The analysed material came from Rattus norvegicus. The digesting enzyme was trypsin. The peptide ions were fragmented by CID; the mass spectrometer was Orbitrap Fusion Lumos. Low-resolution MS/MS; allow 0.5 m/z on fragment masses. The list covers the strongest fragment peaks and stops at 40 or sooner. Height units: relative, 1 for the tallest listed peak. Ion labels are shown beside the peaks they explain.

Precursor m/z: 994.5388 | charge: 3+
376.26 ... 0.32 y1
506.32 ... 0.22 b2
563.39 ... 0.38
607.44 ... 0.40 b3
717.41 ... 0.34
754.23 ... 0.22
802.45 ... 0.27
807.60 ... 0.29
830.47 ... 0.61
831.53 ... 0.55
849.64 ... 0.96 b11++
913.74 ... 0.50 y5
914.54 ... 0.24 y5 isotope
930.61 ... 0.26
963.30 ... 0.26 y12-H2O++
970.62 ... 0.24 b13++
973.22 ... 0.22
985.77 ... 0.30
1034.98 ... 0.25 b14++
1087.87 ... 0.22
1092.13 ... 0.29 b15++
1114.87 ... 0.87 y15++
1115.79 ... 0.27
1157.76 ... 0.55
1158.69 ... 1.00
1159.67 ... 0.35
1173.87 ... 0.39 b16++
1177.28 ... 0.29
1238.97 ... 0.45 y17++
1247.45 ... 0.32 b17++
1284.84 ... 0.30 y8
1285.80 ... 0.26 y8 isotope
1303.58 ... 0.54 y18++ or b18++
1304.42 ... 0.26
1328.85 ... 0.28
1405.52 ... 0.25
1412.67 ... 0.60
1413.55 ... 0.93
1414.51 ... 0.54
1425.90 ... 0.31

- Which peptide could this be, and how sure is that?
  [TMT6plex]-FETFPTSVSK[TMT6plex]DELENYFIK[TMT6plex] (confidence 99%)

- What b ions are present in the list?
  b2, b3, b11, b13, b14, b15, b16 and b17.

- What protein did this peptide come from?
  UDP-glucuronosyltransferase 2B17 (Ugt2b17, P08542), residues 74 to 92; number of other genes with the same peptide: 2.